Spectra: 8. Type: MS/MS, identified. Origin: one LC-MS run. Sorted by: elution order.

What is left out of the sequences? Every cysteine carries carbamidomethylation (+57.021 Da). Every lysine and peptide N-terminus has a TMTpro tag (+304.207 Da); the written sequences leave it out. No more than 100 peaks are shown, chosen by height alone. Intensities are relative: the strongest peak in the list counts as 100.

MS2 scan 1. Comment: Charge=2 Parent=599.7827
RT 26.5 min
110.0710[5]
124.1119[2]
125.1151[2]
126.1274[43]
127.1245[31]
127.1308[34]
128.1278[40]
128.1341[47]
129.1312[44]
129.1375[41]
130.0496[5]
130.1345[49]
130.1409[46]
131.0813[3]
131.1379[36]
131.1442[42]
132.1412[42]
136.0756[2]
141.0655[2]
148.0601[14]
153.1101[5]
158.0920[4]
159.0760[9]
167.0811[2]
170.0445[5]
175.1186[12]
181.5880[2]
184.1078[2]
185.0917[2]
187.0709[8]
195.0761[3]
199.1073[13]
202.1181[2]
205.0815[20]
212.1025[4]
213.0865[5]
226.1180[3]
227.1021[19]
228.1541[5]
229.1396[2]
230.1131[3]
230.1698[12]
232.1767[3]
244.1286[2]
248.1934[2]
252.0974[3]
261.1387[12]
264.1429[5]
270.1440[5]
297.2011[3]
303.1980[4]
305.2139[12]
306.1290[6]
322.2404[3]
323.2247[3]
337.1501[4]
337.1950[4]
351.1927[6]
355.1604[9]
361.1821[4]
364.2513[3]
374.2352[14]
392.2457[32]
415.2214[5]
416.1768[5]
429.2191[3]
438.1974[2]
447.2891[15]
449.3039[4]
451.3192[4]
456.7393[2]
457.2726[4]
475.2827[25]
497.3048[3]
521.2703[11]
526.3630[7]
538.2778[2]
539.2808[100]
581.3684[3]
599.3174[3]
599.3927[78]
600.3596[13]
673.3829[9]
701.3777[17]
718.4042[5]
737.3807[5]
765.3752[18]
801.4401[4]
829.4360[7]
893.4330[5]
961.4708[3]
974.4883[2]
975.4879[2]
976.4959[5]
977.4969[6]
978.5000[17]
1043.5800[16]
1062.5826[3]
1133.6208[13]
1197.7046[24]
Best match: SM[+15.9949]PEQTGE (prob. 99%)
Assigned peaks:
  148.0601 y1
  205.0815 y2
  306.1290 y3
  392.2457 b1
  539.2808 b2
  765.3752 b4
  893.4330 b5
  130.0496 y1-H2O
  187.0709 y2-H2O
  416.1768 y4-H2O
  475.2827 b2-CH4SO
  521.2703 b2-H2O
  701.3777 b4-CH4SO
  829.4360 b5-CH4SO
  364.2513 a1
  737.3807 a4
  337.1501 int. PEQ-H2O
  355.1604 int. PEQ
  305.2139 tag ion
  126.1274 reporter
  127.1245 reporter
  127.1308 reporter
  128.1278 reporter
  128.1341 reporter
  129.1312 reporter
  129.1375 reporter
  130.1345 reporter
  130.1409 reporter
  131.1379 reporter
  131.1442 reporter
  132.1412 reporter

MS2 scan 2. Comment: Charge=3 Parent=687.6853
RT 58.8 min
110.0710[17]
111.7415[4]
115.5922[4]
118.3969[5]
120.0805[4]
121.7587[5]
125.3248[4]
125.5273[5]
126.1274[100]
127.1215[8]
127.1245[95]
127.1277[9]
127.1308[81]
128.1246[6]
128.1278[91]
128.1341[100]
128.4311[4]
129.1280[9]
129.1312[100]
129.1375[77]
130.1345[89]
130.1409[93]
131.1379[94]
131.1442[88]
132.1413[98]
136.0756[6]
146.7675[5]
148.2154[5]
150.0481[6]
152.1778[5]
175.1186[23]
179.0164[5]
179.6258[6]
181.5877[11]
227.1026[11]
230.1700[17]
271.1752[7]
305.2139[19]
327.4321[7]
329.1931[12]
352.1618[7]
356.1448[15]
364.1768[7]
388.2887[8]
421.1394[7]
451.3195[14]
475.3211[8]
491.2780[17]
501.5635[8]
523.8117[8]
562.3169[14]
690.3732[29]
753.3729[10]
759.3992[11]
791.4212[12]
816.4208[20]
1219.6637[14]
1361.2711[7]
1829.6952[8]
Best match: ADAQTPEEVGPSEASLR (prob. 90%)
Assigned peaks:
  175.1186 y1
  759.3992 y7
  816.4208 y8
  491.2780 b2
  562.3169 b3
  690.3732 b4
  791.4212 b5
  271.1752 y2-NH3
  356.1448 int. PEE
  305.2139 tag ion
  126.1274 reporter
  127.1215 reporter
  127.1245 reporter
  127.1277 reporter
  127.1308 reporter
  128.1246 reporter
  128.1278 reporter
  128.1341 reporter
  129.1280 reporter
  129.1312 reporter
  129.1375 reporter
  130.1345 reporter
  130.1409 reporter
  131.1379 reporter
  131.1442 reporter
  132.1413 reporter

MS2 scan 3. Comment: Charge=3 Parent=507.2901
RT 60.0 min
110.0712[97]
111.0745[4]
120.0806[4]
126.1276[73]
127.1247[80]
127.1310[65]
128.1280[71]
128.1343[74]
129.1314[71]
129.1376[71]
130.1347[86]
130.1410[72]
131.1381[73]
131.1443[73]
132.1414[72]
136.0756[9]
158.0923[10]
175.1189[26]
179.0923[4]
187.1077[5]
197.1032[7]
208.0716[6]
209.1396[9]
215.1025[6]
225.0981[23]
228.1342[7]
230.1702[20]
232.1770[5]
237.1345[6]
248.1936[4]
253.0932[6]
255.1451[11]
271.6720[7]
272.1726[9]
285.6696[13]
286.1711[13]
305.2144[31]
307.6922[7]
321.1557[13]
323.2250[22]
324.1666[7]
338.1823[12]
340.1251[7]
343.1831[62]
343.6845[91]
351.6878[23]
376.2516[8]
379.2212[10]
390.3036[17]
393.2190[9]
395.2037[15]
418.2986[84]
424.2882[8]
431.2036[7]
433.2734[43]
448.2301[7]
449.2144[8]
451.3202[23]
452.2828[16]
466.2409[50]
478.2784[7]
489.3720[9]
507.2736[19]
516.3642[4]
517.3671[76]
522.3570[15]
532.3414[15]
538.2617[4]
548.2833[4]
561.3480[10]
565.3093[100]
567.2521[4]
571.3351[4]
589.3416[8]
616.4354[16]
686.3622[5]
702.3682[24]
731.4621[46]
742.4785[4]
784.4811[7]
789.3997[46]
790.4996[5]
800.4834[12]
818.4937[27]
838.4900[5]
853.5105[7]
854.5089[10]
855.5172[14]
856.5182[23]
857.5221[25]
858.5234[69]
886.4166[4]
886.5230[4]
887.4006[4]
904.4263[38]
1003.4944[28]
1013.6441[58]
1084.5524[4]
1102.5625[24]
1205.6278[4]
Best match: LVVDSHVQYR (prob. 99%)
Assigned peaks:
  175.1189 y1
  338.1823 y2
  466.2409 y3
  565.3093 y4
  702.3682 y5
  351.6878 y5++
  789.3997 y6
  395.2037 y6++
  904.4263 y7
  1003.4944 y8
  1102.5625 y9
  418.2986 b1
  517.3671 b2
  616.4354 b3
  731.4621 b4
  818.4937 b5
  478.2784 b6++
  158.0923 y1-NH3
  321.1557 y2-NH3
  448.2301 y3-H2O
  449.2144 y3-NH3
  548.2833 y4-NH3
  886.4166 y7-H2O
  887.4006 y7-NH3
  1084.5524 y9-H2O
  800.4834 b5-H2O
  390.3036 a1
  489.3720 a2
  790.4996 a5
  187.1077 int. VD-CO
  197.1032 int. SH-CO
  209.1396 int. HV-CO
  215.1025 int. VD
  225.0981 int. SH
  228.1342 int. VQ
  237.1345 int. HV
  324.1666 int. SHV
  340.1251 int. DSH
  110.0712 imm(H)
  136.0756 imm(Y)
  305.2144 tag ion
  126.1276 reporter
  127.1247 reporter
  127.1310 reporter
  128.1280 reporter
  128.1343 reporter
  129.1314 reporter
  129.1376 reporter
  130.1347 reporter
  130.1410 reporter
  131.1381 reporter
  131.1443 reporter
  132.1414 reporter
  111.0745 imm(H) M+1

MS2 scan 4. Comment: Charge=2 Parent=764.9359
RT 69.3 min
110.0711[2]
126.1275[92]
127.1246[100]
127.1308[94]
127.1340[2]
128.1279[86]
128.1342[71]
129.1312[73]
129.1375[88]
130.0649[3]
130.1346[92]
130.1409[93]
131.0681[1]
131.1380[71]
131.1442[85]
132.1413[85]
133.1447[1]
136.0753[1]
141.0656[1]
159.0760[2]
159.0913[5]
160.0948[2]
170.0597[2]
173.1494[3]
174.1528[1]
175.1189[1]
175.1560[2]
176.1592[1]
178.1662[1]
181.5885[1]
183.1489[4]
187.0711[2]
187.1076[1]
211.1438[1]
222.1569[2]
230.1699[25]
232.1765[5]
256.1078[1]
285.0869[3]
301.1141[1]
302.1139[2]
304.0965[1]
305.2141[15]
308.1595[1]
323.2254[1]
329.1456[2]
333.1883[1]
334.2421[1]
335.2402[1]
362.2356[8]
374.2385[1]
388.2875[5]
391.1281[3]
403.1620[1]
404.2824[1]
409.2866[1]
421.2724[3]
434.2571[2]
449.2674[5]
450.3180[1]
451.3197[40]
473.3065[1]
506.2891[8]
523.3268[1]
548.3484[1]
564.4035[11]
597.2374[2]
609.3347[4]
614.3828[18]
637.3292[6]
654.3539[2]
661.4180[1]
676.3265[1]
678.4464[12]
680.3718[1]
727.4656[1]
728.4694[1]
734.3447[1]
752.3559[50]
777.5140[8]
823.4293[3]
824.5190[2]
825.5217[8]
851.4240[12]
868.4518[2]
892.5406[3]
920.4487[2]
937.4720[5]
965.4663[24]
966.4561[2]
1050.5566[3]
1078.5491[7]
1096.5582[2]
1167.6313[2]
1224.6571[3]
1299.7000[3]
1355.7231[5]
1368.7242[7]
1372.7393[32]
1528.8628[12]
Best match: GSGMDVNLK (prob. 99%)
Assigned peaks:
  451.3197 y1
  564.4035 y2
  678.4464 y3
  777.5140 y4
  892.5406 y5
  1167.6313 y8
  362.2356 b1
  449.2674 b2
  506.2891 b3
  637.3292 b4
  752.3559 b5
  851.4240 b6
  965.4663 b7
  1078.5491 b8
  661.4180 y3-NH3
  734.3447 b5-H2O
  334.2421 a1
  421.2724 a2
  609.3347 a4
  823.4293 a6
  937.4720 a7
  1050.5566 a8
  1528.8628 p
  304.0965 int. GMD
  329.1456 int. DVN
  391.1281 int. SGMD
  403.1620 int. GMDV
  305.2141 tag ion
  126.1275 reporter
  127.1246 reporter
  127.1308 reporter
  127.1340 reporter
  128.1279 reporter
  128.1342 reporter
  129.1312 reporter
  129.1375 reporter
  130.1346 reporter
  130.1409 reporter
  131.1380 reporter
  131.1442 reporter
  132.1413 reporter
  133.1447 reporter

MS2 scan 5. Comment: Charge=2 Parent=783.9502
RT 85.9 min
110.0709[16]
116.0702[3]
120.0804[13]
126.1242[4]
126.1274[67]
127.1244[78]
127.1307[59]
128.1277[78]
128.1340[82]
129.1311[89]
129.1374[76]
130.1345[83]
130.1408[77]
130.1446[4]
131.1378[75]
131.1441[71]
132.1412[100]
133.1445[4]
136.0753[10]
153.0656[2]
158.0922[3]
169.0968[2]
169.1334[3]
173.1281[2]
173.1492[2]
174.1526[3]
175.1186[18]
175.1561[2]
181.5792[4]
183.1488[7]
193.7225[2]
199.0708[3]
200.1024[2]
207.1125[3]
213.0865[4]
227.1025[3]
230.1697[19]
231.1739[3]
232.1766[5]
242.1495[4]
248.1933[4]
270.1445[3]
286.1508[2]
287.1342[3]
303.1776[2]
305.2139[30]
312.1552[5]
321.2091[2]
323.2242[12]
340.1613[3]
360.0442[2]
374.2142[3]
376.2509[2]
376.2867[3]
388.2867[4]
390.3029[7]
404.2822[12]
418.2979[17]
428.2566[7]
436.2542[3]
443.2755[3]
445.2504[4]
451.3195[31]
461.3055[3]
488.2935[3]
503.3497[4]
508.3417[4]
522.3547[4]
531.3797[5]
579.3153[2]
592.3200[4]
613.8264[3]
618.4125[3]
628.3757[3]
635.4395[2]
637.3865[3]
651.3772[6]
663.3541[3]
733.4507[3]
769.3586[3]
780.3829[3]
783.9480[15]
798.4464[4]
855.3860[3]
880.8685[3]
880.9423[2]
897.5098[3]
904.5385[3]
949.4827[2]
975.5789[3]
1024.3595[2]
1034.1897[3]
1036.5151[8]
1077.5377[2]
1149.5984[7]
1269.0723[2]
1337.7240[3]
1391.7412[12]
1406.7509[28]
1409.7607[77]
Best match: LLSASQAFAAQR (prob. 99%)
Assigned peaks:
  175.1186 y1
  303.1776 y2
  374.2142 y3
  445.2504 y4
  592.3200 y5
  663.3541 y6
  949.4827 y9
  1036.5151 y10
  1149.5984 y11
  418.2979 b1
  531.3797 b2
  618.4125 b3
  904.5385 b6
  975.5789 b7
  158.0922 y1-NH3
  286.1508 y2-NH3
  390.3029 a1
  783.9480 p++
  120.0804 imm(F)
  305.2139 tag ion
  126.1242 reporter
  126.1274 reporter
  127.1244 reporter
  127.1307 reporter
  128.1277 reporter
  128.1340 reporter
  129.1311 reporter
  129.1374 reporter
  130.1345 reporter
  130.1408 reporter
  130.1446 reporter
  131.1378 reporter
  131.1441 reporter
  132.1412 reporter
  133.1445 reporter

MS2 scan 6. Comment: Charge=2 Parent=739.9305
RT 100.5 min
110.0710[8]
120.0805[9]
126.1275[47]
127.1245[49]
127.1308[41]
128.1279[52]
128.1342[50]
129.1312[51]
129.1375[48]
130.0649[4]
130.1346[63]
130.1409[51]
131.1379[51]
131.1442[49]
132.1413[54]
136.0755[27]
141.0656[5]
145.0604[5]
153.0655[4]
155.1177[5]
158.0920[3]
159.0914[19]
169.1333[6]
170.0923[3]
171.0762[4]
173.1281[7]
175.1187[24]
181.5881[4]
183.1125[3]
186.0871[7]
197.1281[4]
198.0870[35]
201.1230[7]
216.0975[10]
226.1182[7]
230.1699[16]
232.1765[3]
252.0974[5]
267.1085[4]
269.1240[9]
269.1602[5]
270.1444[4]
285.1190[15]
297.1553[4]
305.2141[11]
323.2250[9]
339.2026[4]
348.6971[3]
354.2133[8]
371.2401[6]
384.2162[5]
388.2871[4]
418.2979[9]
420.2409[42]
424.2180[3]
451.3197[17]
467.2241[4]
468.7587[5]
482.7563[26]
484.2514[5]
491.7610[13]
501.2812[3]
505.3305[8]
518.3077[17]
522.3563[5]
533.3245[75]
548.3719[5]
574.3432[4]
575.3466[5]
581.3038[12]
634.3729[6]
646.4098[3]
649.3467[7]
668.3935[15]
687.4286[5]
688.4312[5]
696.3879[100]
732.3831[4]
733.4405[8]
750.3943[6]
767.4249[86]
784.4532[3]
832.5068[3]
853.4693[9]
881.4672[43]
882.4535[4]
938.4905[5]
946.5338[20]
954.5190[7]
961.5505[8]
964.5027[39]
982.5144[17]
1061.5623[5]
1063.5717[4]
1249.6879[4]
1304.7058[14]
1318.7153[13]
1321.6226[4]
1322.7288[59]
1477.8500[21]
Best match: LDTVVEFPVR (prob. 99%)
Assigned peaks:
  175.1187 y1
  371.2401 y3
  518.3077 y4
  946.5338 y8
  1061.5623 y9
  418.2979 b1
  533.3245 b2
  634.3729 b3
  733.4405 b4
  832.5068 b5
  961.5505 b6
  158.0920 y1-NH3
  354.2133 y3-NH3
  501.2812 y4-NH3
  505.3305 a2
  120.0805 imm(F)
  305.2141 tag ion
  126.1275 reporter
  127.1245 reporter
  127.1308 reporter
  128.1279 reporter
  128.1342 reporter
  129.1312 reporter
  129.1375 reporter
  130.1346 reporter
  130.1409 reporter
  131.1379 reporter
  131.1442 reporter
  132.1413 reporter

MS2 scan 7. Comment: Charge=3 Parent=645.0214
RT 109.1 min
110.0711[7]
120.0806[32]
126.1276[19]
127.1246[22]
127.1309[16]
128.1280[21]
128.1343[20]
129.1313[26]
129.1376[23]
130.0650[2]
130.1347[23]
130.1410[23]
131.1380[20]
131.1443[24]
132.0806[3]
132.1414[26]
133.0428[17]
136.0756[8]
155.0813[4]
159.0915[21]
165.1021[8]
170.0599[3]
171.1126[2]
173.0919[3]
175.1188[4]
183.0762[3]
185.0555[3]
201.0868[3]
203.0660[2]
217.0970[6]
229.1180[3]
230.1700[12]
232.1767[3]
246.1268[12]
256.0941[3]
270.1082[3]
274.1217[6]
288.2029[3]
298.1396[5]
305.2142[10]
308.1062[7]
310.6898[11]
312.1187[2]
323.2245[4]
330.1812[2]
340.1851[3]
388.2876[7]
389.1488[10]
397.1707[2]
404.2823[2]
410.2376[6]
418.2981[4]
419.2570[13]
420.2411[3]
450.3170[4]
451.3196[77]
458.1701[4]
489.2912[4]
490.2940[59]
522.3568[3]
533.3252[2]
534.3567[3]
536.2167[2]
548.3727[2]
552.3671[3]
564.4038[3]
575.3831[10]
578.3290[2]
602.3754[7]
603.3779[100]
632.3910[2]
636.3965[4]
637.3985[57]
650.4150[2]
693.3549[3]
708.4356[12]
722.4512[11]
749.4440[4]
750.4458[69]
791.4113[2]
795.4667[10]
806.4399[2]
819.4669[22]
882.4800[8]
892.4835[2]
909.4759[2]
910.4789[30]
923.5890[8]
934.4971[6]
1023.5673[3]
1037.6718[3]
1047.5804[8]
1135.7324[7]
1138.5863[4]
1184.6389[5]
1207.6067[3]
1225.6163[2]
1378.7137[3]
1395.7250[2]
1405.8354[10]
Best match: NALFCLDSAWK (prob. 99%)
Assigned peaks:
  451.3196 y1
  637.3985 y2
  708.4356 y3
  795.4667 y4
  419.2570 b1
  490.2940 b2
  603.3779 b3
  750.4458 b4
  910.4789 b5
  1023.5673 b6
  1138.5863 b7
  1225.6163 b8
  310.6898 y2-NH3++
  1207.6067 b8-H2O
  575.3831 a3
  722.4512 a4
  882.4800 a5
  185.0555 int. DS-H2O
  203.0660 int. DS
  229.1180 int. LD
  246.1268 int. CL-CO
  274.1217 int. CL
  308.1062 int. FC
  389.1488 int. CLD
  536.2167 int. FCLD
  120.0806 imm(F)
  133.0428 imm(C(cam))
  159.0915 imm(W)
  305.2142 tag ion
  126.1276 reporter
  127.1246 reporter
  127.1309 reporter
  128.1280 reporter
  128.1343 reporter
  129.1313 reporter
  129.1376 reporter
  130.1347 reporter
  130.1410 reporter
  131.1380 reporter
  131.1443 reporter
  132.1414 reporter

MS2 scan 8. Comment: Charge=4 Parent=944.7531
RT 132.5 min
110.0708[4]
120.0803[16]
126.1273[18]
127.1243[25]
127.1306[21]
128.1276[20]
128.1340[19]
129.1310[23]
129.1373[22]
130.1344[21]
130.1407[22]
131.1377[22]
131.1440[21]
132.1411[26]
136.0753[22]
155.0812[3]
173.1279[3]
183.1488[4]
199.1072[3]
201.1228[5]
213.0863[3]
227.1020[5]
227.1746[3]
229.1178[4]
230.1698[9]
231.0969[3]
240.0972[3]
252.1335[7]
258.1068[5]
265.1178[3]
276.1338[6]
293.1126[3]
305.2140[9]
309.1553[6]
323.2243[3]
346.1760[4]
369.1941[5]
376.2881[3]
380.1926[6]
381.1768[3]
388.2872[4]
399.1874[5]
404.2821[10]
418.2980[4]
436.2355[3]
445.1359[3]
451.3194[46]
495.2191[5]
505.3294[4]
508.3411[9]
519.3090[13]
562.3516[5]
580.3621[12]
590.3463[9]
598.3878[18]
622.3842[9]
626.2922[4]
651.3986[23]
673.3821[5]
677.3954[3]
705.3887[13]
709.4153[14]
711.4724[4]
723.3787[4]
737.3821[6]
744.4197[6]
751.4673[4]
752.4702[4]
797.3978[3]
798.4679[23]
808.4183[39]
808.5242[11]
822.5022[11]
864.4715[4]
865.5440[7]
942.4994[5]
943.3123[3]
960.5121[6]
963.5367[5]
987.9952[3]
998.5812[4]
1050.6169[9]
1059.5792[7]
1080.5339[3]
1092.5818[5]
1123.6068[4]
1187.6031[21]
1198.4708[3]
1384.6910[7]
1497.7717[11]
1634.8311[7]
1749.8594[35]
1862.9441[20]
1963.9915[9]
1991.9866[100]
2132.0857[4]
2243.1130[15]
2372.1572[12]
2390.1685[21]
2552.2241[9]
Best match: VGEM[+15.9949]APPNAYTVTDLVEYSIIIEQLSNGK (prob. 90%)
Assigned peaks:
  451.3194 y1
  508.3411 y2
  622.3842 y3
  709.4153 y4
  822.5022 y5
  404.2821 b1
  590.3463 b3
  737.3821 b4
  808.4183 b5
  1187.6031 b9
  673.3821 b4-CH4SO
  744.4197 b5-CH4SO
  1123.6068 b9-CH4SO
  376.2881 a1
  562.3516 a3
  309.1553 int. PPN
  380.1926 int. APPN
  136.0753 imm(Y)
  305.2140 tag ion
  126.1273 reporter
  127.1243 reporter
  127.1306 reporter
  128.1276 reporter
  128.1340 reporter
  129.1310 reporter
  129.1373 reporter
  130.1344 reporter
  130.1407 reporter
  131.1377 reporter
  131.1440 reporter
  132.1411 reporter

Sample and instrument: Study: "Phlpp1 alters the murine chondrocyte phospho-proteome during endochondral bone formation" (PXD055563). The sample is from Mus musculus. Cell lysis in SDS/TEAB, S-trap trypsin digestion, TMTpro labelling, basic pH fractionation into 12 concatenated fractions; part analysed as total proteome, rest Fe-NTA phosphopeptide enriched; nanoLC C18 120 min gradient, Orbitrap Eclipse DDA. The sample: material: chondrocytes; extract: total protein (unenriched); fraction: 06. Cleavage enzyme: trypsin.